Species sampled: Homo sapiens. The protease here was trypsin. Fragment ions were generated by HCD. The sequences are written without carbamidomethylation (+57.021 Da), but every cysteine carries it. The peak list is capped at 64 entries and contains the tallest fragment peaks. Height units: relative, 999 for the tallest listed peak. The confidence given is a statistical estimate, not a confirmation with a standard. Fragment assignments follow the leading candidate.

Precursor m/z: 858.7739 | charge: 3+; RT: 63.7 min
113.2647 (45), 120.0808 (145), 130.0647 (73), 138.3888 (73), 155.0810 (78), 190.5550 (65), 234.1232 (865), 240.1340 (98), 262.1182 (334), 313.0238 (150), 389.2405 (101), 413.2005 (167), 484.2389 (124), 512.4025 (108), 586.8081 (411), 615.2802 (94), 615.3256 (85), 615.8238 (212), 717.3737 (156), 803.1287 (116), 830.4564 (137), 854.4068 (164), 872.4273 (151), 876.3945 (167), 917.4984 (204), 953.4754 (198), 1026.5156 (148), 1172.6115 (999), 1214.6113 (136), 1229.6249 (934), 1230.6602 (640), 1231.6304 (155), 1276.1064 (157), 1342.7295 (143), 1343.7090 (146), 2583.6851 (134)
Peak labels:
389.2405: y3
717.3737: y6
830.4564: y7
917.4984: y8
1172.6115: y11
586.8081: y11²⁺
1229.6249: y12
615.3256: y12²⁺
1342.7295: y13
1230.6602: y24²⁺
262.1182: b2
876.3945: b8
1214.6113: b12-H2O
234.1232: a2
155.0810: internal GP
413.2005: internal PVTD
484.2389: internal PVTDA
615.2802: internal PVTDAM
120.0808: immonium F
Putative peptide: NFPVTDAMVASVLGPGTSLQAELEK, 0.90
Molecular formula: C113H184N28O38S | Error: -1.9 ppm | Intensity explained: 73% | From protein: Polyunsaturated fatty acid lipoxygenase ALOX15B (ALOX15B, O15296) | Position in protein: 260-284 | Taxon: Homo sapiens